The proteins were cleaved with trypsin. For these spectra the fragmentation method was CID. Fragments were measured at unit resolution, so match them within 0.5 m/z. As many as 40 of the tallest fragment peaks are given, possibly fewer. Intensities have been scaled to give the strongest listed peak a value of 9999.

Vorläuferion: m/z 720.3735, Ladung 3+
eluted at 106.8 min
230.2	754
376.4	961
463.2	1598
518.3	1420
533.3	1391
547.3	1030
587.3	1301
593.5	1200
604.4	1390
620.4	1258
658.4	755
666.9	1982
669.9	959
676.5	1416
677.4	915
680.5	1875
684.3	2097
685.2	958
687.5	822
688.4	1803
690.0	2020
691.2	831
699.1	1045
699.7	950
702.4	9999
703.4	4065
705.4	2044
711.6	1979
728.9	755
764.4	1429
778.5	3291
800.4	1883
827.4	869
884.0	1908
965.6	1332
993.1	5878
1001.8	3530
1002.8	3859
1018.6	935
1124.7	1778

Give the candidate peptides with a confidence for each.
(+229.16)-YLNVC(+57.02)RPLNPVPGC(+57.02)DR (prob. 99%)

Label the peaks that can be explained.
- 604.4: y_5
- 703.4: y_6
- 800.4: y_7
- 1124.7: y_10
- 884.0: y_15(2+)
- 620.4: b_3
- 518.3: b_6(2+)
- 680.5: b_9(2+)
- 728.9: b_10(2+)
- 778.5: b_11(2+)
- 993.1: b_15(2+)
- 587.3: y_5-NH3
- 702.4: b_4-NH3
- 1018.6: b_6-NH3
- 827.4: y_14(2+) or b_12(2+)

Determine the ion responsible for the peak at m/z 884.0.
m/z 884.0 is assigned as y_15(2+), that is, the last 15 residues (LNVCRPLNPVPGCDR), charge 2+.